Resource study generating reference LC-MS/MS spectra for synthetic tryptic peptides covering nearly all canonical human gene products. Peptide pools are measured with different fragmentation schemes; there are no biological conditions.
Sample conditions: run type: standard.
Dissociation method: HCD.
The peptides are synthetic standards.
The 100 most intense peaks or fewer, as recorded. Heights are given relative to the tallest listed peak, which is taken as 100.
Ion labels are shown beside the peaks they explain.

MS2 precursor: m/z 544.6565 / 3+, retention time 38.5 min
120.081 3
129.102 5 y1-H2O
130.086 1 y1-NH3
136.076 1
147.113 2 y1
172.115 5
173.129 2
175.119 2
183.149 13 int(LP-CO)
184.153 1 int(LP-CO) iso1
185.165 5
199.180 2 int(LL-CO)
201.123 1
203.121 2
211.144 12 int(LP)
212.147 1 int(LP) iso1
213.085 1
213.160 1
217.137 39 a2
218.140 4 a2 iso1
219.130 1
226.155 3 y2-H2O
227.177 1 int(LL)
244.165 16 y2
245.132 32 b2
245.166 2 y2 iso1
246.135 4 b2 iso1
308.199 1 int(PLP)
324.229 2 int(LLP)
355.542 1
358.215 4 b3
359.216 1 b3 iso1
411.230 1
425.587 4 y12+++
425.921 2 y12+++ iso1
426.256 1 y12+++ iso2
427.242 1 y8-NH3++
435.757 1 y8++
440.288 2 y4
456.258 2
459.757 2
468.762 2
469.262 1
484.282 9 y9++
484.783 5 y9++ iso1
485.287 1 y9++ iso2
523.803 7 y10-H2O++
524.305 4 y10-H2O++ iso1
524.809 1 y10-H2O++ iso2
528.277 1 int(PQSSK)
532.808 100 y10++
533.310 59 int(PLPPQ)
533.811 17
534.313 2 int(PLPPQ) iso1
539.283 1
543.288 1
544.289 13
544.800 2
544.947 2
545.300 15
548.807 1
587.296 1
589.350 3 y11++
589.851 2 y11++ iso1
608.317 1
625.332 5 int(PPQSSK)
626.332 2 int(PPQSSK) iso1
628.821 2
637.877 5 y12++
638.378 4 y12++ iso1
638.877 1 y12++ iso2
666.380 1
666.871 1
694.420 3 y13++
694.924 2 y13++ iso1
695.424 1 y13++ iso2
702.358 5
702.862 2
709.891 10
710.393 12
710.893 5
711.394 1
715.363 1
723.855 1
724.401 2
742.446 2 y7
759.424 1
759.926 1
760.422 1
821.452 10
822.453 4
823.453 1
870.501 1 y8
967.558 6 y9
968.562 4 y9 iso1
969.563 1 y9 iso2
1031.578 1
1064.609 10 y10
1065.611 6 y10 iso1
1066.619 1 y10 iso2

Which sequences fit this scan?
MLLPLPPQSSKPVPK
ID confidence: near certain
Competing matches: none